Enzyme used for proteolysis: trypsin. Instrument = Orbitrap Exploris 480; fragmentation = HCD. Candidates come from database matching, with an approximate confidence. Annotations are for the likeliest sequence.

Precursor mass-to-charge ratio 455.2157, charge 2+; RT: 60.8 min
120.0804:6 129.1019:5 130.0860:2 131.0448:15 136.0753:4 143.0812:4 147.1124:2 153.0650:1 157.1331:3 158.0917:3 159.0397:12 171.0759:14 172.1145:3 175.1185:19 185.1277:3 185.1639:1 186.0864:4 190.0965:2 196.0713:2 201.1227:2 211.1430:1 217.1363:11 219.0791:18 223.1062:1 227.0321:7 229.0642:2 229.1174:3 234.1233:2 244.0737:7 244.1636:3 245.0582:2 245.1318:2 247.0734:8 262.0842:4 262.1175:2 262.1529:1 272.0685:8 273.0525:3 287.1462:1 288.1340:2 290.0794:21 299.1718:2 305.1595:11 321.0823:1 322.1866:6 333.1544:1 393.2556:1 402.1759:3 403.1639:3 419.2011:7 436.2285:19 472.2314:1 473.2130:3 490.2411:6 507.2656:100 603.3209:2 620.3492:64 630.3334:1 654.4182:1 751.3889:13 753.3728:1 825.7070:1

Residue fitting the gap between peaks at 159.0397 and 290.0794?
A difference of 131.0397 is observed; it matches methionine (M), residue mass 131.0405.

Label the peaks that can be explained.
175.1185,y1 +R
322.1866,y2 +F
436.2285,y3 +N
507.2656,y4 +A
620.3492,y5 +L
751.3889,y6 +M
159.0397,b1 +(+43.01)-D
290.0794,b2 +M
403.1639,b3 +L
158.0917,y1-NH3
305.1595,y2-NH3
419.2011,y3-NH3
490.2411,y4-NH3
603.3209,y5-NH3
272.0685,b2-H2O
131.0448,a1
262.0842,a2
157.1331,int. LA-CO
185.1277,int. LA
186.0864,int. AN
217.1363,int. ML-CO
234.1233,int. NF-CO
245.1318,int. ML
262.1175,int. NF
299.1718,int. LAN
333.1544,int. ANF
120.0804,imm(F)

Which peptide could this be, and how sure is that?
  (+43.01)-DMLANFR - 85%
  another sequence or form - 15%